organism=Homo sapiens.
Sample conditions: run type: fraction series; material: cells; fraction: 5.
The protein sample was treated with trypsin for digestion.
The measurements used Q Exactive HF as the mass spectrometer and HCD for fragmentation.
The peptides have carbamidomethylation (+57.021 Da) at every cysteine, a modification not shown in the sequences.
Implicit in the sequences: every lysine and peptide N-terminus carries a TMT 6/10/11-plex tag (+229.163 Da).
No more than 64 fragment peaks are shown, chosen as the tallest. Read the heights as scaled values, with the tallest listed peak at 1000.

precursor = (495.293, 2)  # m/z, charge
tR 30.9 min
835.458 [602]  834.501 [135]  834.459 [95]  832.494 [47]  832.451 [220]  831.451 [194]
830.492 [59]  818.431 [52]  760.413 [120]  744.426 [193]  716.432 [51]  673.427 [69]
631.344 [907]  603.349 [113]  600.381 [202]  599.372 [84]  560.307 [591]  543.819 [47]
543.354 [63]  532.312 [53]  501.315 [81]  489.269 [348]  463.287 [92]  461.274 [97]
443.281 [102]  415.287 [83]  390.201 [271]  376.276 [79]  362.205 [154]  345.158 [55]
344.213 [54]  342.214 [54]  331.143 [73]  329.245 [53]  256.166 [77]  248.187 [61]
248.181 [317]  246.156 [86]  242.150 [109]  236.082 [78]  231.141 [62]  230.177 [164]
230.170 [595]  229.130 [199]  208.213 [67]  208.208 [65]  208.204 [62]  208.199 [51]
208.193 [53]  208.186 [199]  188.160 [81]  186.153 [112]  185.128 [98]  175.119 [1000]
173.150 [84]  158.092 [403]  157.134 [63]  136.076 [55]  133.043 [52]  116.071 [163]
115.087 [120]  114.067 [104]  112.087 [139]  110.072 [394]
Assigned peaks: 175.12 -> y1, 246.16 -> y2, 501.32 -> y5, 600.38 -> y6, 390.20 -> b1, 489.27 -> b2, 560.31 -> b3, 631.34 -> b4, 744.43 -> b5, 158.09 -> y1-NH3, 229.13 -> y2-NH3, 342.21 -> y3-NH3, 362.21 -> a1, 461.27 -> a2, 532.31 -> a3, 603.35 -> a4, 716.43 -> a5, 157.13 -> internal AL-CO, 185.13 -> internal AL, 242.15 -> internal VAA, 256.17 -> internal AAL, 112.09 -> R-NH3 immonium, 133.04 -> C(cam) immonium, 230.17 -> intact tag
Best hit: CVAALAR - 0.99
Modifications: only the fixed ones
Chemical formula: C39[13C]4H77N12[15N]O11S
Monoisotopic mass: 988.5691 Da
Explained intensity: 56%
Bonds covered: 6 of 6
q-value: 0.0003
Residues the ladder does not order: none